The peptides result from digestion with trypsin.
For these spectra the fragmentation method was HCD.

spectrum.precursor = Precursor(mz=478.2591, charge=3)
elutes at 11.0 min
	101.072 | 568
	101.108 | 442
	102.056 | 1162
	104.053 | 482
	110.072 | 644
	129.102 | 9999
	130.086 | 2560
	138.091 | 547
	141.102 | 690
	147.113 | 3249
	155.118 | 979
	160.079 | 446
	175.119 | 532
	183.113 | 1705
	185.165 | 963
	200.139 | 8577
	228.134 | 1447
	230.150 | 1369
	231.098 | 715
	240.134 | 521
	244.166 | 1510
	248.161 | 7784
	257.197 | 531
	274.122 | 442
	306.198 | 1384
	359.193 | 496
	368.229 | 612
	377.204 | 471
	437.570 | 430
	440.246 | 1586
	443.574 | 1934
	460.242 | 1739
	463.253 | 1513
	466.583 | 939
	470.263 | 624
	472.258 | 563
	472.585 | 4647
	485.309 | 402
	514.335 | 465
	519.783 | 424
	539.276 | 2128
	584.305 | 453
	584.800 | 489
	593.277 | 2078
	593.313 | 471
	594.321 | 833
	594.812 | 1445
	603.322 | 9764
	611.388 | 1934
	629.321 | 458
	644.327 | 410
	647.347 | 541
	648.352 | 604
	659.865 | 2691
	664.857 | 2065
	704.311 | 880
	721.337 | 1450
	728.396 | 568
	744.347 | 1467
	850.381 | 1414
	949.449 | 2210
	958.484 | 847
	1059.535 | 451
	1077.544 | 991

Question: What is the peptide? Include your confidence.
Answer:
* NLKKVEQDTETK - 0.99

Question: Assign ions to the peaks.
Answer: imm(Q) 101.072 | imm(K) 101.108 | imm(E) 102.056 | y_1-H2O 129.102 | y_1-NH3 130.086 | y_1 147.113 | a_2 200.139 | b_2 228.134 | y_2-H2O 230.150 | internal-TE 231.098 | y_2 248.161 | internal-KK 257.197 | y_3-H2O 359.193 | y_3 377.204 | y_11^3+ 440.246 | y_4-H2O 460.242 | precursor-H2O^3+ 472.258 | precursor-NH3^3+ 472.585 | internal-KKVE 485.309 | b_9-H2O^2+ 519.783 | y_9^2+ 539.276 | b_10-H2O^2+ 584.305 | b_10-NH3^2+ 584.800 | y_5 593.277 | b_10^2+ 593.313 | y_10-H2O^2+ 594.321 | y_10-NH3^2+ 594.812 | y_10^2+ 603.322 | y_11^2+ 659.865 | y_6-NH3 704.311 | y_6 721.337 | y_7 850.381 | y_8 949.449 | y_9-H2O 1059.535 | y_9 1077.544